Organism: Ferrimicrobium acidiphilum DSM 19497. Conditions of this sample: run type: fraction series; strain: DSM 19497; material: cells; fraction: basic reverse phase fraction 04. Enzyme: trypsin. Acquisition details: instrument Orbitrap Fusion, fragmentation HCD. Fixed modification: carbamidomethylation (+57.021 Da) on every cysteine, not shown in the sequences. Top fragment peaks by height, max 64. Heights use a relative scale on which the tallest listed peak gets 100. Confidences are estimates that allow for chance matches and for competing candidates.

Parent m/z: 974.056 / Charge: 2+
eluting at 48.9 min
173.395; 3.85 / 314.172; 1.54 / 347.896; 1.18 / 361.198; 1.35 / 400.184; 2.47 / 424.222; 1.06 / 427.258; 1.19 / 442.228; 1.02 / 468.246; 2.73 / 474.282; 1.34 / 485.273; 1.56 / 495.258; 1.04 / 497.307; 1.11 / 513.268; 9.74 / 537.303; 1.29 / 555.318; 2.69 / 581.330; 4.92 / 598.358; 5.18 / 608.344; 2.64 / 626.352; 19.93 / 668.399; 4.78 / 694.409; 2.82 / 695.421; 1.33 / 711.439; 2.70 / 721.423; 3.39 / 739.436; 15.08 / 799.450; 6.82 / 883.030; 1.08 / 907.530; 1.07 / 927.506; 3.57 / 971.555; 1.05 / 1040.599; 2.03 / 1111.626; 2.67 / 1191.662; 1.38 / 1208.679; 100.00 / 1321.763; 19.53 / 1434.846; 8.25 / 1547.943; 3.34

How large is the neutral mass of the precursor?
It is 1946.097 Da, since (m/z − 1.00728) × 2 gives that value.

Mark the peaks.
361.198 → y2
474.282 → y3
799.450 → y6
927.506 → y7
1040.599 → y8
1111.626 → y9
1208.679 → y10
1321.763 → y11
1434.846 → y12
1547.943 → y13
400.184 → b5
513.268 → b6
626.352 → b7
739.436 → b8
907.530 → b10
1191.662 → y10-NH3
495.258 → b6-H2O
608.344 → b7-H2O
721.423 → b8-H2O
485.273 → a6
598.358 → a7
711.439 → a8
314.172 → int AEL
427.258 → int AELL

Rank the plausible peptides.
1) AGAAELLLPALQPVEIWR - 0.99

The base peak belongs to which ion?
m/z 1208.679 is labelled y10, which refers to the last 10 residues (PALQPVEIWR), charge 1+.

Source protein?
Proline--tRNA ligase (proS, A0A0D8FWE4), residues 64 to 81.